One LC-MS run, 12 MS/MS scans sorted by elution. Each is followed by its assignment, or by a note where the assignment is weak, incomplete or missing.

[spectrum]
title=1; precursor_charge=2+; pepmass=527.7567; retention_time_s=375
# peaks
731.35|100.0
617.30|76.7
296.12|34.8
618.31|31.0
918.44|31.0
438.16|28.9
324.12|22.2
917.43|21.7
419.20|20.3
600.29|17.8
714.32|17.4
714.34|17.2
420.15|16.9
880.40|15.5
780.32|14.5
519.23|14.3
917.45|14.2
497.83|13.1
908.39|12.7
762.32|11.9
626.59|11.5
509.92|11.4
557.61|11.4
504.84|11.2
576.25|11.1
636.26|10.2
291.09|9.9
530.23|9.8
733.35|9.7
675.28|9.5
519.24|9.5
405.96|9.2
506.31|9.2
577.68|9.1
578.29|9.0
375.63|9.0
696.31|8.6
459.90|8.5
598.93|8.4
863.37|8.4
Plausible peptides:
#1 HWNPTGSQK	0.99
Mods: none
Cleavages seen: 6 of 8
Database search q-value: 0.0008
Explained peaks: 419.20 = y4 | 617.30 = y6 | 731.35 = y7 | 917.43 = y8 | 324.12 = b2 | 438.16 = b3 | 636.26 = b5 | 780.32 = b7 | 908.39 = b8 | 600.29 = y6-NH3 | 714.32 = y7-NH3 | 675.28 = b6-H2O | 762.32 = b7-H2O | 296.12 = a2 | 880.40 = a8 | 618.31 = y6 M+1

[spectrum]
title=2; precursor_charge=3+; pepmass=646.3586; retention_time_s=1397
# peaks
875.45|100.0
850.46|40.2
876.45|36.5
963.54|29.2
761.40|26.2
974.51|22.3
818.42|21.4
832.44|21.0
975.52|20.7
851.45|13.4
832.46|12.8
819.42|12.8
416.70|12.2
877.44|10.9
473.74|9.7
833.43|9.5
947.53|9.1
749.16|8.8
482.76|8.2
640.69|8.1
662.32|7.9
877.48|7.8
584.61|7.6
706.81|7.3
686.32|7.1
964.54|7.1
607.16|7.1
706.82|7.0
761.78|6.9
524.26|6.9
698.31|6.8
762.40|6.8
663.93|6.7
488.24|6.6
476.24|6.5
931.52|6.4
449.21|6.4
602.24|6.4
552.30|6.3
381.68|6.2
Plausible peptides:
#1 EPEKPVVAIVGGAK[GG]VSDK	0.90
Mods: a diglycine remnant of ubiquitin on K14
Cleavages seen: 5 of 17
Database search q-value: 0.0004
Explained peaks: 761.40 = y6 | 818.42 = y7 | 875.45 = y8 | 974.51 = y9 | 850.46 = b8 | 963.54 = b9 | 482.76 = b9²⁺ | 662.32 = b6-H2O | 832.44 = b8-H2O | 473.74 = b9-NH3²⁺ or b9-H2O²⁺ | 640.69 = p-H2O³⁺ | 819.42 = y7 M+1 | 851.45 = b8 M+1 | 876.45 = y8 M+1 | 964.54 = b9 M+1

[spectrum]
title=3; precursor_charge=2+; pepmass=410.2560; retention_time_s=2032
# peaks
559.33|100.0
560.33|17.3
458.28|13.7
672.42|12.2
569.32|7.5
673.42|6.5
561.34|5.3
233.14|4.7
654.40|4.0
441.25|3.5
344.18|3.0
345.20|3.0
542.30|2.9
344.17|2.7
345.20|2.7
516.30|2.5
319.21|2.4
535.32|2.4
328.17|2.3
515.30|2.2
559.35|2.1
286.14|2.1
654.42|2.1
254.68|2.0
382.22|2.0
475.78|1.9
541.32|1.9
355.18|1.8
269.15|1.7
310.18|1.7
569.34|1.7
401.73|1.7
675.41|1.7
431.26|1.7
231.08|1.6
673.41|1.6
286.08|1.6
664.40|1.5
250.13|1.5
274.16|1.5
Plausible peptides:
#1 FLTLAVR	0.99
Mods: none
Cleavages seen: 3 of 6
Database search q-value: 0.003
Explained peaks: 458.28 = y4 | 559.33 = y5 | 672.42 = y6 | 441.25 = y4-NH3 | 542.30 = y5-NH3 | 654.40 = y6-H2O | 344.18 = b3-H2O | 233.14 = a2 | 673.41 = y6 M+1

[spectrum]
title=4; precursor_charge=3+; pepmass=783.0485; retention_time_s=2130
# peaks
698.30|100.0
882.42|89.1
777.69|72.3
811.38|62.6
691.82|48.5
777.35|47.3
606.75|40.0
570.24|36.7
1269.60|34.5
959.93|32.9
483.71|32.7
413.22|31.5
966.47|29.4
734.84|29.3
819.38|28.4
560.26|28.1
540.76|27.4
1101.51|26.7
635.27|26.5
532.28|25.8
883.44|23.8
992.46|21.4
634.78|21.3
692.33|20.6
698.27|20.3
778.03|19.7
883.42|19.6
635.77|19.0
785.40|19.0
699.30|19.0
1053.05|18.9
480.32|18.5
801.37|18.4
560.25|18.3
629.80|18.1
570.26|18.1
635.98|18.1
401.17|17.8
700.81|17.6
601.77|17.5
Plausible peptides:
#1 GLK[GG]M[Oxidation]SATFIGNNTAIQEM[Oxidation]FK	0.99
Mods: a diglycine remnant of ubiquitin on K3, oxidation on M4 and oxidation on M18
Cleavages seen: 11 of 19
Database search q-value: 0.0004
Explained peaks: 570.24 = y4 | 698.30 = y5 | 811.38 = y6 | 882.42 = y7 | 606.75 = y10²⁺ | 635.27 = y11²⁺ | 691.82 = y12²⁺ | 413.22 = b3 | 560.26 = b4 | 819.38 = b7 | 966.47 = b8 | 483.71 = b8²⁺ | 1101.51 = b19²⁺ | 801.37 = b7-H2O | 532.28 = a4 | 777.35 = p-H2O³⁺ | 699.30 = y5 M+1 | 883.42 = y7 M+1

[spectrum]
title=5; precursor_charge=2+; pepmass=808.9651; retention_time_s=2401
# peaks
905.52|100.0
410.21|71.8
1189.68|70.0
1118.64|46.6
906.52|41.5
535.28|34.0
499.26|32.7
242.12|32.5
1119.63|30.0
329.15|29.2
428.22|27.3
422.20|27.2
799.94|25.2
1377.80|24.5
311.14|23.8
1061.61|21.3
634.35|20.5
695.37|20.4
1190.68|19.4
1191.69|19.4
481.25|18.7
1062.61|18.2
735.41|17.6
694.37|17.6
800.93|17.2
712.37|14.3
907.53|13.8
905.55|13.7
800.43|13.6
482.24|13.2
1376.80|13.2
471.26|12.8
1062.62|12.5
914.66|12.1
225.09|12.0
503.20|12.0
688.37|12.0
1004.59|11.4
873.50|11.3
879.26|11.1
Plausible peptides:
#1 LQSVAGGVGLTVLSTSK	0.99
Mods: none
Cleavages seen: 11 of 16
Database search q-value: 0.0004
Explained peaks: 422.20 = y4 | 535.28 = y5 | 634.35 = y6 | 735.41 = y7 | 905.52 = y9 | 1004.59 = y10 | 1061.61 = y11 | 1118.64 = y12 | 1189.68 = y13 | 688.37 = y15²⁺ | 242.12 = b2 | 329.15 = b3 | 428.22 = b4 | 499.26 = b5 | 712.37 = b8 | 225.09 = b2-NH3 | 311.14 = b3-H2O | 410.21 = b4-H2O | 481.25 = b5-H2O | 694.37 = b8-H2O | 695.37 = b8-NH3 | 471.26 = a5 | 799.94 = p-H2O²⁺ | 1062.61 = y11 M+1 | 1119.63 = y12 M+1 | 1190.68 = y13 M+1

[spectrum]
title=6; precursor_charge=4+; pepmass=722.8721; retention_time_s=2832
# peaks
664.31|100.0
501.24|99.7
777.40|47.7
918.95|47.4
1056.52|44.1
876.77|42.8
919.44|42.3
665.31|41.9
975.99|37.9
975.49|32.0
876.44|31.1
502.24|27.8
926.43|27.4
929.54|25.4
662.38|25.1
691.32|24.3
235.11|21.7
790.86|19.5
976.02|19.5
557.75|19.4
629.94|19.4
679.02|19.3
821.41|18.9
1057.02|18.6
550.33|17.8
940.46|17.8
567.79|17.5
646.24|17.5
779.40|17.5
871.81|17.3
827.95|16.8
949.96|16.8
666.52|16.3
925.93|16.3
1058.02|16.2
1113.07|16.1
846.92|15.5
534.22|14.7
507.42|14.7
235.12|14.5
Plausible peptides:
#1 YVGSMVSDVHRTILYGGIYLYPADAK	0.90
Mods: none
Cleavages seen: 8 of 25
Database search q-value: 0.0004
Explained peaks: 501.24 = y5 | 664.31 = y6 | 777.40 = y7 | 940.46 = y8 | 779.40 = y14²⁺ | 975.99 = y17²⁺ | 876.44 = y24³⁺ | 918.95 = b17²⁺ | 975.49 = b18²⁺ | 1056.52 = b19²⁺ | 1113.07 = b20²⁺ | 646.24 = y6-H2O | 821.41 = b8-H2O | 235.11 = a2 | 502.24 = y5 M+1 | 665.31 = y6 M+1

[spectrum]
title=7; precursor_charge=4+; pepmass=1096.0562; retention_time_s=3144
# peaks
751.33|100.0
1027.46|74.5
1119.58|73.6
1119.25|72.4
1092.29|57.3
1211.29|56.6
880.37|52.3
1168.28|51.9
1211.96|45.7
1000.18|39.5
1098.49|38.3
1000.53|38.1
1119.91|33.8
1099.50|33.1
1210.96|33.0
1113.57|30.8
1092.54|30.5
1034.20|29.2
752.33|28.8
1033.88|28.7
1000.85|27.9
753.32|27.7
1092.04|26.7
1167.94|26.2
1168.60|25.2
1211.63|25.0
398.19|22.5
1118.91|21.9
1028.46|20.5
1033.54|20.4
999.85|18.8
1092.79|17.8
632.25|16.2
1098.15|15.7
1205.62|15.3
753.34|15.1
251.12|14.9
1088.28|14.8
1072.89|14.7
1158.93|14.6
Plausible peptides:
#1 IHFVLSSYAPIISAEKAYHEQLSVAEITNAAFEPASM[Oxidation]MAK	0.30
#2 IHFVLSSYAPIISAEKAYHEQLSVAEITNAAFEPASMM[Oxidation]AK	0.30
Too few site-determining ions to place the modification firmly.
Explained peaks (top candidate): 751.33 = y7 | 880.37 = y8 | 1027.46 = y9 | 1098.49 = y10 | 251.12 = b2 | 398.19 = b3 | 1000.18 = b27³⁺ | 1033.88 = b28³⁺ | 1119.25 = b31³⁺ | 1168.28 = b32³⁺ | 1211.29 = b33³⁺ | 752.33 = y7 M+1 | 1028.46 = y9 M+1 | 1099.50 = y10 M+1

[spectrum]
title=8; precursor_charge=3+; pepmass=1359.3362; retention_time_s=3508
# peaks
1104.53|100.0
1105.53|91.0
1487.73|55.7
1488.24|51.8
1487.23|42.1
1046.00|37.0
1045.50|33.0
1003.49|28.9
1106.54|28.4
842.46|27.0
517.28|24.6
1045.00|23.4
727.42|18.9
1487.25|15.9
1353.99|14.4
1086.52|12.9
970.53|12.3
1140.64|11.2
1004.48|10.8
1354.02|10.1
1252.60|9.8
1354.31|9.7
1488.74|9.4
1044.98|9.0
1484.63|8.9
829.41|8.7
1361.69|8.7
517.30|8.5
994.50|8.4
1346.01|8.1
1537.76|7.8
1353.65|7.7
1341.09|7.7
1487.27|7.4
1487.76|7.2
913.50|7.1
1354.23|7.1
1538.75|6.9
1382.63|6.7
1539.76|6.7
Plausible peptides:
#1 WLGPYSDALTPPYLNGELPGDYGWDSAGLGADPITLQR	0.90
Mods: none
Cleavages seen: 10 of 37
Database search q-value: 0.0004
Explained peaks: 517.28 = y4 | 727.42 = y6 | 842.46 = y7 | 913.50 = y8 | 970.53 = y9 | 1140.64 = y11 | 829.41 = y16²⁺ | 1045.50 = y20²⁺ | 1003.49 = b9 | 1104.53 = b10 | 994.50 = b18²⁺ | 1086.52 = b10-H2O | 1488.24 = b28-H2O²⁺ | 1353.65 = p-H2O³⁺ | 1004.48 = b9 M+1

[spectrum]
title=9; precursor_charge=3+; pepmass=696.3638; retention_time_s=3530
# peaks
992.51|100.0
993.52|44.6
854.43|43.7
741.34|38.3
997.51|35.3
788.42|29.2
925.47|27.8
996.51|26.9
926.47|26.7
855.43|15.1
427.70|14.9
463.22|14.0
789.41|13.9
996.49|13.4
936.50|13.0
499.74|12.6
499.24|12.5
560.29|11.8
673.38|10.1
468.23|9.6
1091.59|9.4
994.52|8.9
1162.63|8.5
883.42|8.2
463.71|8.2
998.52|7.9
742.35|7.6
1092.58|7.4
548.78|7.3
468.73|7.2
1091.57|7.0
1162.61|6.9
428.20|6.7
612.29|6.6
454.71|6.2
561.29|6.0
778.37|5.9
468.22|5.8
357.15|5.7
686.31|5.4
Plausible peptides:
#1 VHIFDEIAAVGFDLWQVK	0.99
Mods: none
Cleavages seen: 10 of 17
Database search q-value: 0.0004
Explained peaks: 560.29 = y4 | 673.38 = y5 | 788.42 = y6 | 468.23 = y7²⁺ | 992.51 = y8 | 1091.59 = y9 | 1162.63 = y10 | 612.29 = b5 | 741.34 = b6 | 854.43 = b7 | 427.70 = b7²⁺ | 925.47 = b8 | 463.22 = b8²⁺ | 996.51 = b9 | 499.24 = b9²⁺ | 548.78 = b10²⁺ | 357.15 = y3-NH3 | 742.35 = b6 M+1 | 789.41 = y6 M+1 | 855.43 = b7 M+1 | 993.52 = y8 M+1 | 1092.58 = y9 M+1

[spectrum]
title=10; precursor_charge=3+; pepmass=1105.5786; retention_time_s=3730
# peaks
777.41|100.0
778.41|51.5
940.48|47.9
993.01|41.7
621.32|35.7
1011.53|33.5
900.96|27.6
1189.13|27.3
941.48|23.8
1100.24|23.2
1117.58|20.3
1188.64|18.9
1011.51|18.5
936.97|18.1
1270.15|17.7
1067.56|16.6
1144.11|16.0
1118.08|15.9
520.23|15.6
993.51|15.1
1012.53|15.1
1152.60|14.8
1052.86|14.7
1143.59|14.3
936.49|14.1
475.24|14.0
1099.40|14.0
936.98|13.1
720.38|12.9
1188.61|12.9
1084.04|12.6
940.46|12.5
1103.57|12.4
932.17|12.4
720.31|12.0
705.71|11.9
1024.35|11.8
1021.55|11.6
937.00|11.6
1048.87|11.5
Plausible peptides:
#1 GIWYEAAQNAGIGLKEVAIFTAAYGVFEVAR	0.90
Mods: none
Cleavages seen: 11 of 30
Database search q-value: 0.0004
Explained peaks: 621.32 = y5 | 720.38 = y6 | 777.41 = y7 | 940.48 = y8 | 1011.53 = y9 | 1021.55 = y19²⁺ | 1048.87 = y29³⁺ | 520.23 = b4 | 900.96 = b17²⁺ | 936.97 = b18²⁺ | 1117.58 = b21²⁺ | 1152.60 = b22²⁺ | 1188.61 = b23²⁺ | 1270.15 = b24²⁺ | 993.01 = b19²⁺ or y18²⁺ | 1143.59 = b22-H2O²⁺ or b11-H2O | 778.41 = y7 M+1 | 941.48 = y8 M+1 | 1012.53 = y9 M+1

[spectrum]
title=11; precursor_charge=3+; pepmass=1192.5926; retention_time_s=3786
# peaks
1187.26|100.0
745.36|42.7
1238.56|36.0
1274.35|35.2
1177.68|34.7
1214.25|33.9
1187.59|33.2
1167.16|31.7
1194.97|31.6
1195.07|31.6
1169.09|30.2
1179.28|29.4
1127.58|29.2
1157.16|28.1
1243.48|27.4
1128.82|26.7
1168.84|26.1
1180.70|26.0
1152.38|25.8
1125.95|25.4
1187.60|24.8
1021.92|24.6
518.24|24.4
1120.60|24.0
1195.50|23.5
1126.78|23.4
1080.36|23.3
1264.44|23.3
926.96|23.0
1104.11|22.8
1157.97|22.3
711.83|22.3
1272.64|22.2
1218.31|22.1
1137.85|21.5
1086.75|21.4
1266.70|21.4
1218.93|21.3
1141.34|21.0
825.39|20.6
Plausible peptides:
#1 QPQASPLSVADQVATIYTGINGYLDDINLEDVR	0.60
Explained peaks: 518.24 = y4 | 745.36 = y6 | 1177.68 = y21²⁺ | 926.96 = b18-H2O²⁺ | 1179.28 = b23-H2O²⁺

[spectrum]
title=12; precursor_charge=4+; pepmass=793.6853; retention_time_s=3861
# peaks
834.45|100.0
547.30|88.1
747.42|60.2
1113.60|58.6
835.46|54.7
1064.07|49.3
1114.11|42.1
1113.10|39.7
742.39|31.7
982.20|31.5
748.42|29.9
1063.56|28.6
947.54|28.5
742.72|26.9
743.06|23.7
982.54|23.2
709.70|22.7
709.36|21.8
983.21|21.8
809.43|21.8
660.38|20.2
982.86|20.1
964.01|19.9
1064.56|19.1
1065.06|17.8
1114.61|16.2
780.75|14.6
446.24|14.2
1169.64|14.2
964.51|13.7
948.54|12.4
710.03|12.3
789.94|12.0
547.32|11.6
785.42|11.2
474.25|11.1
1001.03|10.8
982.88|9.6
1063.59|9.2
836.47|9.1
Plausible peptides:
#1 NLDIERPTYTNLNRLIAQVISSLTASLR	0.90
Mods: none
Cleavages seen: 9 of 27
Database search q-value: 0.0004
Explained peaks: 446.24 = y4 | 547.30 = y5 | 660.38 = y6 | 747.42 = y7 | 834.45 = y8 | 947.54 = y9 | 474.25 = y9²⁺ | 982.20 = y26³⁺ | 964.01 = b16²⁺ | 1064.07 = b18²⁺ | 709.70 = b18³⁺ | 1113.60 = b19²⁺ | 742.39 = b19³⁺ | 1169.64 = b20²⁺ | 809.43 = b21³⁺ | 748.42 = y7 M+1 | 835.46 = y8 M+1 | 948.54 = y9 M+1

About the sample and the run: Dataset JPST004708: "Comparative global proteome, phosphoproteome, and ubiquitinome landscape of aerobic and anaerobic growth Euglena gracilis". Sample from Euglena gracilis. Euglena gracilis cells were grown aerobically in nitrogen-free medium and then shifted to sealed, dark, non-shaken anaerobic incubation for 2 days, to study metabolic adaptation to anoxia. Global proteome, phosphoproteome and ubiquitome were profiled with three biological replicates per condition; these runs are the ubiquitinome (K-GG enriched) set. Experimental condition: strain: NIES-48; material: cells; treatment: aerobic; medium: nitrogen-free modified Cramer-Myers medium pH 3.5; extract: K-epsilon-GG ubiquitin remnant peptide enrichment; method: timsTOF HT, 60 min gradient, DDA. The protease here was trypsin. Low-resolution MS/MS; allow 0.5 m/z on fragment masses.